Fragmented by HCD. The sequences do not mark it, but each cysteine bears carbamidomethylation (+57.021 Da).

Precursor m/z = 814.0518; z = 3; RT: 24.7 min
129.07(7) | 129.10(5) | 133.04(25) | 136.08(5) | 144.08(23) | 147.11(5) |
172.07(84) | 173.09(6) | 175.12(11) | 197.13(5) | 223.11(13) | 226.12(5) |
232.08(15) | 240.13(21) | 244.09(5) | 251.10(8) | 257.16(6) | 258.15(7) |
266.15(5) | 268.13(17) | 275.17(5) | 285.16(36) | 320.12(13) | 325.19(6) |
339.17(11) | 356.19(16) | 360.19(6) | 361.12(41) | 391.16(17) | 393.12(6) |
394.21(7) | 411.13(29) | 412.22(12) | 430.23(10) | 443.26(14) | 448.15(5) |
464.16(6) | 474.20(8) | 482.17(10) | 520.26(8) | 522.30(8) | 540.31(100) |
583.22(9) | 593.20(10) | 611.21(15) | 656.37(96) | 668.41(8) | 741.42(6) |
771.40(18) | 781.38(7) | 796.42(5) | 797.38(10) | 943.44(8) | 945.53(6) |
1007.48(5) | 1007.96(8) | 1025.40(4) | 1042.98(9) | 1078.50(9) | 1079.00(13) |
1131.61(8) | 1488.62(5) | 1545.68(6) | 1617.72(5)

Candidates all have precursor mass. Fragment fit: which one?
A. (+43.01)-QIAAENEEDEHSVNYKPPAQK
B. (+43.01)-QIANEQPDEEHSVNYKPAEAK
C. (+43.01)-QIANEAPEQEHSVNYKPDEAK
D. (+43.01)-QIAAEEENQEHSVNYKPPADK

(A)
b and y ions matched: 11 for A, 7 for B, 6 for C and 8 for D.

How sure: 99%
Ions assigned: 147.11 (y1), 275.17 (y2), 443.26 (y4), 540.31 (y5), 668.41 (y6), 1131.61 (y10), 1042.98 (y18 2+), 1078.50 (y19 2+), 172.07 (b1), 285.16 (b2), 356.19 (b3), 129.10 (y1-H2O), 258.15 (y2-NH3), 268.13 (b2-NH3), 339.17 (b3-NH3), 144.08 (a1), 257.16 (a2), 244.09 (internal EN), 266.15 (internal PPA), 394.21 (internal PPAQ), 136.08 (Imm-Y), 1079.00 (y19 2+ isotope)